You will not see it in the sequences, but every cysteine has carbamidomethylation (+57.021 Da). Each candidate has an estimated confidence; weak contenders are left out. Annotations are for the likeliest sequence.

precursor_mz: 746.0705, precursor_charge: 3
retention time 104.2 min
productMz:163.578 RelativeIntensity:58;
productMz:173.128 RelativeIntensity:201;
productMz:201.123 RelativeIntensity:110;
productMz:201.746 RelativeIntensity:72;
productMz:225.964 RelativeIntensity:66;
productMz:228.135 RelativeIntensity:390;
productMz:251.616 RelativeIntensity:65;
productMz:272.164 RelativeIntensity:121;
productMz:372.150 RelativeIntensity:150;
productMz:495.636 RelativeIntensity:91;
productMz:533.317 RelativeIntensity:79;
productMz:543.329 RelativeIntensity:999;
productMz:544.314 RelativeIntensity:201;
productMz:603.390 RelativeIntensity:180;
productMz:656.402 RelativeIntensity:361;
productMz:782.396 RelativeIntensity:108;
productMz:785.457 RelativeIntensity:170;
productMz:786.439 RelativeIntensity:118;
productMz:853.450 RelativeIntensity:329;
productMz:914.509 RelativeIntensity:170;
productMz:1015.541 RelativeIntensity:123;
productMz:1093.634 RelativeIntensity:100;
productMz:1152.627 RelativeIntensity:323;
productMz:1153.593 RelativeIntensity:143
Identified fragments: 543.329 y5, 656.402 y6, 853.450 b8, 173.128 a2, 914.509 y8, 785.457 y7, 1015.541 y9, 272.164 b3, 201.123 b2
Interpretation: SIAMLSHIPASLTEELPLASR [0.90]
Modifications: none
Calculated monoisotopic mass: 2235.1933 Da
Mass error: -1.6 ppm
Intensity explained: 55%
Protein: Intermembrane lipid transfer protein VPS13 (VPS13, Q07878)
Location: 1845-1865
Measured neutral mass: 2235.190 Da
Residues whose order the peaks leave open: S1-I2, M4-I8, P9-L12, P17-R21

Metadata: Source species: Saccharomyces cerevisiae. Benchmark study testing how statistical analysis affects the detection of differentially abundant proteins in label-free LC-MS/MS. Four samples with a constant yeast tryptic digest background were spiked with six proteins at different known amounts, and each sample was analysed in three acquisitions. This project holds the OpenMS analysis exported to mzTab. Sample details: strain: S288c (ATCC 204508); material: tryptic digest of whole cells with spiked-in protein digests; spike-in mixture: sample 1. Cleavage enzyme: trypsin. The instrument was Q Exactive, and the fragmentation method was HCD.